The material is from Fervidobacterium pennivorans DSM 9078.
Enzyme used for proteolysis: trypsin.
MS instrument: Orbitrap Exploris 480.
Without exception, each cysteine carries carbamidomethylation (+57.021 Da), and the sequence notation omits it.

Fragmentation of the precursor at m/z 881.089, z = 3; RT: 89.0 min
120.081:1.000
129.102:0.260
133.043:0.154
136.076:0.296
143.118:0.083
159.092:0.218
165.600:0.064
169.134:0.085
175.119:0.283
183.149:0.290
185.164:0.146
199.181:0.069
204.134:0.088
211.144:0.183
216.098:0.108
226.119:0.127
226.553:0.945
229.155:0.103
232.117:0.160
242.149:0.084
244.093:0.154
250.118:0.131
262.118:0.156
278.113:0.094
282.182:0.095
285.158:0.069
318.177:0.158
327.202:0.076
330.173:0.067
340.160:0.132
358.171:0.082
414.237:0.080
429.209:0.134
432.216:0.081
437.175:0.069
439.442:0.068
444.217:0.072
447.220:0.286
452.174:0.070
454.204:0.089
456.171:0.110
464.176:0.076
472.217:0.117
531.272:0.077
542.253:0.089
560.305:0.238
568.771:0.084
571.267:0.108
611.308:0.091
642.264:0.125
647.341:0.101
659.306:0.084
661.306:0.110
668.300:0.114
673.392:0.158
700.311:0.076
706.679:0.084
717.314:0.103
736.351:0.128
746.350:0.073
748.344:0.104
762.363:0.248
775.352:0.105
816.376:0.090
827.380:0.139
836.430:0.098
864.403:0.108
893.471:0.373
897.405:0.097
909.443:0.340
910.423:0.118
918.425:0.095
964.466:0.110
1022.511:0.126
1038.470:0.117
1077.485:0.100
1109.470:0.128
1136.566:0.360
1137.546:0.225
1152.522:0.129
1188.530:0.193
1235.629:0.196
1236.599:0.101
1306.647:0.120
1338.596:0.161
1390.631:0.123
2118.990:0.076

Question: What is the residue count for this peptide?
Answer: It has 26 residues.

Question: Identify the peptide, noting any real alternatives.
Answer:
#1 GGGSVNPATGEFNFAVNEGYLIENGK: 0.99

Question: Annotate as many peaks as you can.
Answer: immonium F = 120.081, y1-H2O = 129.102, immonium Y = 136.076, y2 = 204.134, internal AVN = 285.158, y3 = 318.177, b5-H2O = 340.160, b5 = 358.171, y4-H2O = 429.209, a6 = 444.217, y4 = 447.220, b6-H2O = 454.204, internal NEGY = 464.176, b6 = 472.217, y5 = 560.305, y6 = 673.392, y8 = 893.471, y9 = 1022.511, y10 = 1136.566, b13 = 1188.530, y11 = 1235.629, y12 = 1306.647

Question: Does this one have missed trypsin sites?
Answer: Missed cleavages: none.